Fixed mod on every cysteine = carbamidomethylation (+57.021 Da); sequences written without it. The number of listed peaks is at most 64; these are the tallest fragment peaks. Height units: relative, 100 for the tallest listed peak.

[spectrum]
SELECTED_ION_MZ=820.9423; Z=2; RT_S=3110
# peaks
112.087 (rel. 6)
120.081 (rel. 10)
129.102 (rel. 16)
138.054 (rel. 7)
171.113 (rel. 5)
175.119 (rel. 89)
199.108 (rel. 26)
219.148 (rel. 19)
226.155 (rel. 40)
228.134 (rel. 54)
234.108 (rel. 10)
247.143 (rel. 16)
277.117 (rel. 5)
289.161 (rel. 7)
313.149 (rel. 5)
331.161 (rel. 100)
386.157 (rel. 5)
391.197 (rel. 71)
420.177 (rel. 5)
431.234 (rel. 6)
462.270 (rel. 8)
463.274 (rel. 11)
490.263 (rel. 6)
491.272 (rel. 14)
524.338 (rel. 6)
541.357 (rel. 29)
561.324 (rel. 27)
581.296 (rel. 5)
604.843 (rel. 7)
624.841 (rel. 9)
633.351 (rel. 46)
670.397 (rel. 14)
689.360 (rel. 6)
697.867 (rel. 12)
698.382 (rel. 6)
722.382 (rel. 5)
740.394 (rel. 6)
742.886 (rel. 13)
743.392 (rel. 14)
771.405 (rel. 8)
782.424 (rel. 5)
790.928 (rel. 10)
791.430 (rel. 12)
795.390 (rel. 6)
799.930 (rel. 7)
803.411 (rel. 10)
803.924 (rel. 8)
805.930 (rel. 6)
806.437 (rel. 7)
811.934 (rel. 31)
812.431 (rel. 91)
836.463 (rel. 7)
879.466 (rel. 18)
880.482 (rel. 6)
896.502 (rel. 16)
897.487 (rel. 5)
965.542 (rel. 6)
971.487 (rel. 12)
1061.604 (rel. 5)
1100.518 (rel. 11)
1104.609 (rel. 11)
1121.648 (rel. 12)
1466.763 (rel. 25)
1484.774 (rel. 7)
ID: VFEGSPKPEEPLRR
Confidence in the match: high
Other possibilities: none
Chemical formula: C73H117N21O22; Monoisotopic mass: 1639.8682 Da; Precursor error: +1.1 ppm; Bond coverage: 9 of 13; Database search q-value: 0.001; Protein: Neutral cholesterol ester hydrolase 1 (Nceh1, Q8BLF1); Position in protein: 94-107; Neutral mass: 1639.870 Da; Order not fixed by the main ion series: P6-K7, P8-E9, P11-R13
Fragment annotation: 175.119 (y1); 541.357 (y4); 670.397 (y5); 896.502 (y7); 1121.648 (y9); 561.324 (y9(2+)); 604.843 (y10(2+)); 633.351 (y11(2+)); 697.867 (y12(2+)); 771.405 (y13(2+)); 247.143 (b2); 971.487 (b9); 1100.518 (b10); 1466.763 (b13); 524.338 (y4-17); 782.424 (y6-17); 879.466 (y7-17); 1104.609 (y9-17); 624.841 (y11-17(2+)); 689.360 (y12-17(2+)); 219.148 (a2); 811.934 (prec-18(2+)); 812.431 (prec-17(2+)); 226.155 (int. PK); 277.117 (int. FE); 581.296 (int. PKPEE); 722.382 (int. PEEPLR); 112.087 (immonium R-17); 120.081 (immonium F)

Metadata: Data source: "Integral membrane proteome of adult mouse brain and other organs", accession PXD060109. Organism(s): Mus musculus. Recorded for this sample: genotype: wild type; material: kidney; extract: integral membrane fraction (carbonate-extracted); time: adult. The protease here was trypsin.